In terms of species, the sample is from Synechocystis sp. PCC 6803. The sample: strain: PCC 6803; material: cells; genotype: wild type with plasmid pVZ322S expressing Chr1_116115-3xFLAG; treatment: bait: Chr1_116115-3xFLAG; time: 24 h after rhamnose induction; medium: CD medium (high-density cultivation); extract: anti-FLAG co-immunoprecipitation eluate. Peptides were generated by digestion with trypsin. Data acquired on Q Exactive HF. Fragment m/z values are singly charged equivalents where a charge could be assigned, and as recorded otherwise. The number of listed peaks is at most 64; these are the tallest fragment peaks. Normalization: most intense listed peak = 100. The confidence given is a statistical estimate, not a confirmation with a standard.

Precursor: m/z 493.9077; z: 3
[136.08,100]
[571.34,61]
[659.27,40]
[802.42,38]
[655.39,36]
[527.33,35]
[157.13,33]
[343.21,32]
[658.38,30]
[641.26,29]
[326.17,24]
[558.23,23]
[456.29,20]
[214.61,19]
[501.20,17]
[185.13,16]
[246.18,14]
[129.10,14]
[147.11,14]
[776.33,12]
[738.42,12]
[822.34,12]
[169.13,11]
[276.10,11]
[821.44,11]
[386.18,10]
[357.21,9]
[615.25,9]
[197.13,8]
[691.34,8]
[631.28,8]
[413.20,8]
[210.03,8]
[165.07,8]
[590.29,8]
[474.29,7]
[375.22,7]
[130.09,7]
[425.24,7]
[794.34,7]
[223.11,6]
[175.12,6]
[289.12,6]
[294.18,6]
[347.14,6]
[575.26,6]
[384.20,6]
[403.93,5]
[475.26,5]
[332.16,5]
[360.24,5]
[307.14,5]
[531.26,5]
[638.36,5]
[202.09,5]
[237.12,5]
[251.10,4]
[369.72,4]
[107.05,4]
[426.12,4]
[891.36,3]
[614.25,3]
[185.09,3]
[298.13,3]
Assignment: RNDDGTYSPVEVK (prob. 0.99)
PTMs: none
Formula: C62H98N18O24
Calculated monoisotopic mass: 1478.7001 Da
Cleavages seen: 10 of 12
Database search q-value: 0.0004
Observed mass: 1478.701 Da
Residues whose order the peaks leave open: R1-D3
Marked peaks: 129.10 y1-H2O, 130.09 y1-NH3, 136.08 immonium Y, 147.11 y1, 169.13 int. PV-CO, 185.09 int. SP, 197.13 int. PV, 223.11 int. YS-CO, 246.18 y2, 251.10 int. YS, 326.17 int. PVE, 357.21 y3-H2O, 375.22 y3, 386.18 b3, 413.20 int. SPVE, 425.24 int. PVEV, 474.29 y4, 501.20 b4, 558.23 b5, 571.34 y5, 631.28 a6, 641.26 b6-H2O, 658.38 y6, 659.27 b6, 794.34 a7, 821.44 y7, 822.34 b7, 891.36 b8-H2O